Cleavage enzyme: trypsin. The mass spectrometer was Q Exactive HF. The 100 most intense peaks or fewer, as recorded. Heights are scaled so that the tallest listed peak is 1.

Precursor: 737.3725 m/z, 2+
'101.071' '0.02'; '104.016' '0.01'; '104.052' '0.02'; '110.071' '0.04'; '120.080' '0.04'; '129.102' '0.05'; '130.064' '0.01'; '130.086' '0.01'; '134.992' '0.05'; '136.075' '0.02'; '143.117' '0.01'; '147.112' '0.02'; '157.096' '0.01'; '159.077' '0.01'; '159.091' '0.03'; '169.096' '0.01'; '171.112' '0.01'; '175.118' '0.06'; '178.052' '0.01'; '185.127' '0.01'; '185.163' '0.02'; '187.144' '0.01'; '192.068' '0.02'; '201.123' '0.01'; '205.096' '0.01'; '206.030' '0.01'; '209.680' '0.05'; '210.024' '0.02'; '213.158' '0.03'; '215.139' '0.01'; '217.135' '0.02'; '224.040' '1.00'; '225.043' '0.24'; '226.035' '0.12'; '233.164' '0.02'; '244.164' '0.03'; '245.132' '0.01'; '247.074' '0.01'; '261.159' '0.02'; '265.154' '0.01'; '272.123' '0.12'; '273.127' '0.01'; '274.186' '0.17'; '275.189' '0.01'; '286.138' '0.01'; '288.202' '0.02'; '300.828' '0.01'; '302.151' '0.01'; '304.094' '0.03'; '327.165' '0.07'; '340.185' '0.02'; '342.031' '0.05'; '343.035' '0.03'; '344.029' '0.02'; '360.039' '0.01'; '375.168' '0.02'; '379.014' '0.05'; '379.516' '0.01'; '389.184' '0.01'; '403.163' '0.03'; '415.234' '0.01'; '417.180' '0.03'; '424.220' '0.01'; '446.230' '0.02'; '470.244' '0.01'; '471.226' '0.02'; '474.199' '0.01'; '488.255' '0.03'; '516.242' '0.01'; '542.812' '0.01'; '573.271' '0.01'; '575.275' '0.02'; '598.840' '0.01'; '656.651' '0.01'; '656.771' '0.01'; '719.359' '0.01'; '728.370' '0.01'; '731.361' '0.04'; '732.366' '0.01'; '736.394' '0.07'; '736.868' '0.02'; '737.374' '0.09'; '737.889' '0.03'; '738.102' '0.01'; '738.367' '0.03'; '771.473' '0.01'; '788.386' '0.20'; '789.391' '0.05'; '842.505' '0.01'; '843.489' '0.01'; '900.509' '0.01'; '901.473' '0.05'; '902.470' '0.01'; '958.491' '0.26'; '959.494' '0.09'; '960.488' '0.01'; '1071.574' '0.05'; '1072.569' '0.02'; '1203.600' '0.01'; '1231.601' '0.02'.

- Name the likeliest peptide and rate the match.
    VGDMIGIGGVEGDVR (prob. 0.99)

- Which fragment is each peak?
  y10 at 958.491, y8 at 788.386, y2 at 274.186, b3 at 272.123, precursor++ at 737.374, y10 M+1 at 959.494, y1 at 175.118, y11 at 1071.574, y9 at 901.473, y8 M+1 at 789.391, a2 at 129.102, y7 at 731.361, b4 at 403.163, internal-GDMI at 417.180, a5 at 488.255, internal-GDM at 304.094, imm. M at 104.052, a4 at 375.168, y4 at 446.230, y11 M+1 at 1072.569, y5 at 575.275, y9 M+1 at 902.470, y2 M+1 at 275.189, b3 M+1 at 273.127, internal-MIG at 302.151, b2 at 157.096, y7 M+1 at 732.366, b5 at 516.242, b6 at 573.271, precursor-H2O++ at 728.370, internal-MIGI at 415.234, internal-GVE at 286.138

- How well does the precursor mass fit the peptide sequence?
  The calculated value is m/z 737.3719, and the resulting error is +0.8 ppm.

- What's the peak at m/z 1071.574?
  m/z: 1071.574 | Ion: y11 | Description: the last 11 residues (IGIGGVEGDVR), charge 1+

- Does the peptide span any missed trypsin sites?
  Missed sites: 0.

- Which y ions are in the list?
  y1, y2, y4, y5, y7, y8, y9, y10 and y11.